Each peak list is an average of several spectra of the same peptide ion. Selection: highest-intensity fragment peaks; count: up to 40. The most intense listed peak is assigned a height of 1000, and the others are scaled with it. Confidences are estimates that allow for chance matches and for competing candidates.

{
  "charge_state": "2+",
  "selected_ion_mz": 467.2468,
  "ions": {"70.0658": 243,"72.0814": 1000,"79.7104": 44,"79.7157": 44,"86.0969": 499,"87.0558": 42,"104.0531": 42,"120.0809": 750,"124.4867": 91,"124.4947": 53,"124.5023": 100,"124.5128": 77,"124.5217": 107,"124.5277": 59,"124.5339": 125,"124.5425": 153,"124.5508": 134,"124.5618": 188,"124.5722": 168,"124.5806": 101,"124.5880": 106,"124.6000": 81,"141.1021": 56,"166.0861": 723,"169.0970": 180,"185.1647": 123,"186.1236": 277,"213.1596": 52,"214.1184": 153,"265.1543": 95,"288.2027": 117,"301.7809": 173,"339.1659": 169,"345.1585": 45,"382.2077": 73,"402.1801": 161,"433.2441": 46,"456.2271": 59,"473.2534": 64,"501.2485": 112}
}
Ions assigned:
| m/z | ion |
|---|---|
| 70.0658 | imm P |
| 72.0814 | imm V |
| 87.0558 | a_1 |
| 104.0531 | imm M |
| 120.0809 | imm F |
| 141.1021 | internal PA-CO |
| 166.0861 | y_1 |
| 169.0970 | internal PA |
| 186.1236 | a_2 |
| 214.1184 | b_2 |
| 265.1543 | y_2 |
| 345.1585 | b_3 |
| 402.1801 | b_4 |
| 433.2441 | y_4 |
| 473.2534 | a_5 |
| 501.2485 | b_5 |
Assignment: NVMGVPAVF
Assignment confidence: 99%
Modified residues: none
Theoretical neutral mass: 932.4790 Da
Share of listed intensity explained: 58%
Taxon: Escherichia coli

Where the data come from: The specimen is from Escherichia coli. The fragments were produced by HCD.